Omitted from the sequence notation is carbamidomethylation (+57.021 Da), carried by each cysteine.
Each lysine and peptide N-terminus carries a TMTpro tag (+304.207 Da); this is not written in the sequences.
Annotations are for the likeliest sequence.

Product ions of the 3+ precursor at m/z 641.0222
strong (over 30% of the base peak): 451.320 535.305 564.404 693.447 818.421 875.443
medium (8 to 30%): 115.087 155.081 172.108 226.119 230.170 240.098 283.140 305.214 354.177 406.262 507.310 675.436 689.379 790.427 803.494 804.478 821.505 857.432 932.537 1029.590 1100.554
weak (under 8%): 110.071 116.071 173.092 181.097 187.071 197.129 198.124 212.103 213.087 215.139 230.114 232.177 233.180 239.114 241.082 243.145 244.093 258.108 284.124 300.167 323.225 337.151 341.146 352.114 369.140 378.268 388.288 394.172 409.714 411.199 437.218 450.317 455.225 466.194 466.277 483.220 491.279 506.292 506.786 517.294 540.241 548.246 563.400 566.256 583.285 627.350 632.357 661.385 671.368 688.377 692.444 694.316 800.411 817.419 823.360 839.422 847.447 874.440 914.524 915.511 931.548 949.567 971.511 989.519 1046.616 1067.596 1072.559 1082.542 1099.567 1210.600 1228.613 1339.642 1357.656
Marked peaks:
int PG 155.081
int GE 187.071
int PQ-CO 198.124
int PQ 226.119
int QE-CO 230.114
int QE-H2O 240.098
int GEG 244.093
int QE 258.108
int GPQ 283.140
int EPG 284.124
tag ion 305.214
int PGEG 341.146
int PQQ 354.177
a1+ 378.268
b1+ 406.262
int GPQQ 411.199
y1+ 451.320
y5-H2O++ 466.277
int PQQE 483.220
a2+ 507.310
b2-H2O+ 517.294
b2+ 535.305
y2+ 564.404
int PGEGPQ 566.256
b3+ 632.357
a4+ 661.385
b4-H2O+ 671.368
y3-H2O+ 675.436
b4+ 689.379
y3+ 693.447
a5+ 790.427
b5-H2O+ 800.411
y4-H2O+ 803.494
y4-NH3+ 804.478
b5+ 818.421
y4+ 821.505
a6+ 847.447
b6-H2O+ 857.432
b6+ 875.443
y5-H2O+ 931.548
y5-NH3+ 932.537
y5+ 949.567
y6-NH3+ 1029.590
y6+ 1046.616
a8+ 1072.559
b8-H2O+ 1082.542
b8+ 1100.554
b9-H2O+ 1210.600
b9+ 1228.613
b10-H2O+ 1339.642
b10+ 1357.656
Possible peptides:
* TEPGEGPQQEIK (confident, 99%)
Modifications: only the fixed ones
Intensity explained: 82%
Backbone bonds with an ion: 11 of 11
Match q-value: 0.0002
From protein: Striated muscle-specific serine/threonine-protein kinase (Speg, Q63638)
Residues: 585-596
Species: Rattus norvegicus

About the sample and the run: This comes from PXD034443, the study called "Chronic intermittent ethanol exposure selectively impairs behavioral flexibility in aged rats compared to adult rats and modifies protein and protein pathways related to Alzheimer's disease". Taxonomy: Rattus norvegicus. Experimental condition: material: hippocampus; time: young adult (8 weeks old at start); tmt mix: ethanol gavage and water gavage rats; fraction: 13. Digest: trypsin. Spectra from Q Exactive HF.